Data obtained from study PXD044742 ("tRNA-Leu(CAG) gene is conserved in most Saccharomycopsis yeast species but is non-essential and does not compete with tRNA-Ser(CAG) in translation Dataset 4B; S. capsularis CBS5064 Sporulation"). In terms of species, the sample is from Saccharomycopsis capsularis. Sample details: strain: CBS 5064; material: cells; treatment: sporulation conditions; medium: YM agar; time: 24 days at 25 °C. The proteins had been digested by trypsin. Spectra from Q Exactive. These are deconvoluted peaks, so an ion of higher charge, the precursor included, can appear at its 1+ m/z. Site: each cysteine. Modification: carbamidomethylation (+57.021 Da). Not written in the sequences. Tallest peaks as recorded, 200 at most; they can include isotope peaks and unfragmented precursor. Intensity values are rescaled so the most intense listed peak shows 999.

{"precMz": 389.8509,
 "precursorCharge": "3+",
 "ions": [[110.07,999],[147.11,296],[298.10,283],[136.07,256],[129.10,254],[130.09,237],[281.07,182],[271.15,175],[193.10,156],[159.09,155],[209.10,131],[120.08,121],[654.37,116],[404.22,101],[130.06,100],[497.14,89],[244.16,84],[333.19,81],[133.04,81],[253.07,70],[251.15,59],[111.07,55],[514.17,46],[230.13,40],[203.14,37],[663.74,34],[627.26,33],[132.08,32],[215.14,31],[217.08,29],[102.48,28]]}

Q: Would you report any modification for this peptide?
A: No, none.

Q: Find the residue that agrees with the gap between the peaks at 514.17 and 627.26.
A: They sit 113.09 apart, and that matches leucine or isoleucine (L/I) (residue mass 113.08).

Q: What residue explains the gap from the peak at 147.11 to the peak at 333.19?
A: The residue mass of tryptophan (W) is 186.08, which matches the gap of 186.08.

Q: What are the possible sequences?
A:
1. CHTDLHAWK, firm, 99%

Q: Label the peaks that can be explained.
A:
- 110.07: immonium H
- 111.07: immonium H isotope
- 129.10: y1-H2O
- 130.09: y1-NH3
- 133.04: a1
- 147.11: y1
- 159.09: immonium W
- 209.10: internal-HA
- 217.08: internal-TD
- 251.15: internal-LH
- 271.15: y4++
- 298.10: b2
- 333.19: y2
- 404.22: y3
- 514.17: b4
- 627.26: b5
- 654.37: y5

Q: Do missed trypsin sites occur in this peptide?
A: Zero missed sites.

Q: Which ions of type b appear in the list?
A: b2, b4 and b5.

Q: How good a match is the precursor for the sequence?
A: A theoretical m/z of 389.8503 puts the error at +1.5 ppm.